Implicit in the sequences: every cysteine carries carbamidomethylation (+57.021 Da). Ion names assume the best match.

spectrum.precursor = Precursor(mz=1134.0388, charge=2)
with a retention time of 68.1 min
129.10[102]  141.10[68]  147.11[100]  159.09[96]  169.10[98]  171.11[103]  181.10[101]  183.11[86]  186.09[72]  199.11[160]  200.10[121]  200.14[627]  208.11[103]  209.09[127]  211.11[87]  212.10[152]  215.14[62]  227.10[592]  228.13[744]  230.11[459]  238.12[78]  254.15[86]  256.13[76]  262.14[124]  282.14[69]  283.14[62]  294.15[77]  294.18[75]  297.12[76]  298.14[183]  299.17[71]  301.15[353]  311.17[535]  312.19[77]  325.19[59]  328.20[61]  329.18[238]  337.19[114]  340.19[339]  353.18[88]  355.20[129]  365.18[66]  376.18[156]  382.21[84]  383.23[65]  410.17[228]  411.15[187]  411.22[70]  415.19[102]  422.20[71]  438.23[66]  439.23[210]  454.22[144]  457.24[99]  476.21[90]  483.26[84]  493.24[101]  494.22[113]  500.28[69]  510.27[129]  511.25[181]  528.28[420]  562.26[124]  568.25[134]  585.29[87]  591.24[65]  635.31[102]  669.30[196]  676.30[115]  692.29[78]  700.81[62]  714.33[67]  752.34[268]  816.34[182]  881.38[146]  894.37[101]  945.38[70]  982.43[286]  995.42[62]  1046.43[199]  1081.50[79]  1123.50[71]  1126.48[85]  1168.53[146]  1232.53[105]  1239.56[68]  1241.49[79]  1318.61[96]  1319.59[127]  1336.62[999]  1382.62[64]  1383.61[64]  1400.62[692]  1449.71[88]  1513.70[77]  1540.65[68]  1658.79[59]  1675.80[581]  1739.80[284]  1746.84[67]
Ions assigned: 147.11 (y1), 294.18 (y2), 568.25 (y4), 669.30 (y5), 816.34 (y6), 945.38 (y7), 1046.43 (y8), 1232.53 (y10), 1400.62 (y12), 700.81 (y12(2+)), 1513.70 (y13), 1739.80 (y15), 228.13 (b2), 329.18 (b3), 457.24 (b4), 528.28 (b5), 129.10 (y1-18), 752.34 (y6-64), 881.38 (y7-64), 982.43 (y8-64), 1081.50 (y9-64), 1168.53 (y10-64), 1239.56 (y11-64), 1336.62 (y12-64), 1382.62 (y12-18), 1449.71 (y13-64), 1675.80 (y15-64), 1746.84 (y16-64), 211.11 (b2-17), 311.17 (b3-18), 439.23 (b4-18), 510.27 (b5-18), 511.25 (b5-17), 200.14 (a2), 500.28 (a5), 238.12 (PAS-18 internal), 256.13 (PAS internal), 283.14 (TQA-18 internal), 298.14 (APE internal), 301.15 (TQA internal), 340.19 (PEI internal), 355.20 (PASV internal), 585.29 (PASVTE internal)
Top hit: NLTQAPEIPASVTEM(+15.99)TNCFK [99%]
Modifications: oxidation on M15 | Elemental formula: C96H155N25O34S2 | Matched intensity: 61% | From protein: Surface antigen, putative (TDE_2735, Q73J41) | Position in protein: 331-350 | Protein's organism: Treponema denticola | Observed mass: 2266.063 Da | Order not shown by the fragments: N1-L2, P6-E7, P9-A10, S11-V12, N17-C18
Likely co-fragmented peptide: QPSDPTTGEIDMTSMNWNDK (2+, m/z 1133.98): 262.14 (y2), 376.18 (y3), 562.26 (y4), 995.42 (y8), 1241.49 (y10)

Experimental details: The analysed material came from Treponema denticola ATCC 35405. The sample: strain: ATCC 35405. Peptides were generated by digestion with trypsin. MS/MS acquired on Q Exactive.